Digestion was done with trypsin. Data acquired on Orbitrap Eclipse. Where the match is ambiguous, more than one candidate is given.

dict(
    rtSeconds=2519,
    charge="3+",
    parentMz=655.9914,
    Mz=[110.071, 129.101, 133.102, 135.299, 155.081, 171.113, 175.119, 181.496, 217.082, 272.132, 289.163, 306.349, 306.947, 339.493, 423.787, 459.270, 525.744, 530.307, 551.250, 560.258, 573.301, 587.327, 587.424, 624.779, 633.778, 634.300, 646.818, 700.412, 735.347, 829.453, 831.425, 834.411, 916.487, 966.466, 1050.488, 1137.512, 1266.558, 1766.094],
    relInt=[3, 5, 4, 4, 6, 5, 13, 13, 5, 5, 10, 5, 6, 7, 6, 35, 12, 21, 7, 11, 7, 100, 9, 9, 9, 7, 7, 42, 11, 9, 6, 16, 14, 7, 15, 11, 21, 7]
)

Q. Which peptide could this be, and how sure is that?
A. {"TPSPHSGAVTDSELGAGIGGR": "high"}

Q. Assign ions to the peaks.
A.
587.327  y7
700.412  y8
459.270  y5
530.307  y6
1266.558  b13
834.411  b9
1050.488  b11
916.487  y10
175.119  y1
525.744  b11++
1137.512  b12
735.347  b8
560.258  b12-H2O++
289.163  y3
624.779  b13-H2O++
829.453  y9
633.778  b13++
272.132  y3-NH3
217.082  TD internal
171.113  a2
110.071  immonium H

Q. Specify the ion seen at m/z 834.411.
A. m/z 834.411 corresponds to b9, i.e. the first 9 residues (TPSPHSGAV), charge 1+.